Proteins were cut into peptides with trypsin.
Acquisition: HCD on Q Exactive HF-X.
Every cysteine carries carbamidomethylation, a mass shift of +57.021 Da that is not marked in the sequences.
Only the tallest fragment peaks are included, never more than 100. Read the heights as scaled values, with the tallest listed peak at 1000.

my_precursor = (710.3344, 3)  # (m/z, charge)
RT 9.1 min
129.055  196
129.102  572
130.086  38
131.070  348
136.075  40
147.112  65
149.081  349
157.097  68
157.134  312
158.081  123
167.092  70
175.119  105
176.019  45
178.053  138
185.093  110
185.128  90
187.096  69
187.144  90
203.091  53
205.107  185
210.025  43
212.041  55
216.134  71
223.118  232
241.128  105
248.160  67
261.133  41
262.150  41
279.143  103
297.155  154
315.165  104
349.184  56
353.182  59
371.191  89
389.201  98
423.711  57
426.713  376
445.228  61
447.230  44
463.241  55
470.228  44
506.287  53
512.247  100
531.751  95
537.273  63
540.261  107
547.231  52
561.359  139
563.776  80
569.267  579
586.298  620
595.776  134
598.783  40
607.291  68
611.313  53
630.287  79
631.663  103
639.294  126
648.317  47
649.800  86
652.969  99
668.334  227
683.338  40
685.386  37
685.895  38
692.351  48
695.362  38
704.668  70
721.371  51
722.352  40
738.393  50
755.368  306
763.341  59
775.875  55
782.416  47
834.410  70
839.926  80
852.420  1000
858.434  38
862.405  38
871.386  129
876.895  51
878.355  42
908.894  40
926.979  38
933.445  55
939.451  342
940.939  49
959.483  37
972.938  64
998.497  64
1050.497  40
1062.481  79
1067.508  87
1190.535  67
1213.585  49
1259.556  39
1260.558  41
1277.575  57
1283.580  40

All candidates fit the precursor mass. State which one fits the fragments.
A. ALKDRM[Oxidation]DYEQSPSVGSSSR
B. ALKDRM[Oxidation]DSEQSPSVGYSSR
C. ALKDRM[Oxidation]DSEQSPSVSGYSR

B = ALKDRM[Oxidation]DSEQSPSVGYSSR.

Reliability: secure, 99%
Ions assigned: 129.102 -> int. VG-CO, 136.075 -> imm(Y), 157.097 -> int. VG, 157.134 -> a2, 175.119 -> y1, 185.093 -> int. SP, 185.128 -> b2, 262.150 -> y2, 349.184 -> y3, 371.191 -> int. SPSV, 423.711 -> b7++, 426.713 -> y8++, 470.228 -> y9++, 512.247 -> y4, 531.751 -> b9++, 569.267 -> y5, 595.776 -> b10++, 598.783 -> y11++, 630.287 -> b11-H2O++, 639.294 -> b11++, 668.334 -> y6, 704.668 -> p-NH3+++, 755.368 -> y7, 782.416 -> b7-CH4SO, 834.410 -> y8-H2O, 852.420 -> y8, 876.895 -> y16-CH4SO++, 908.894 -> y16++, 933.445 -> b8, 939.451 -> y9, 940.939 -> y17-CH4SO++, 972.938 -> y17++, 1062.481 -> b9, 1067.508 -> y10, 1190.535 -> b10, 1213.585 -> b11-CH4SO, 1259.556 -> b11-H2O, 1260.558 -> b11-NH3, 1277.575 -> b11, 1283.580 -> y12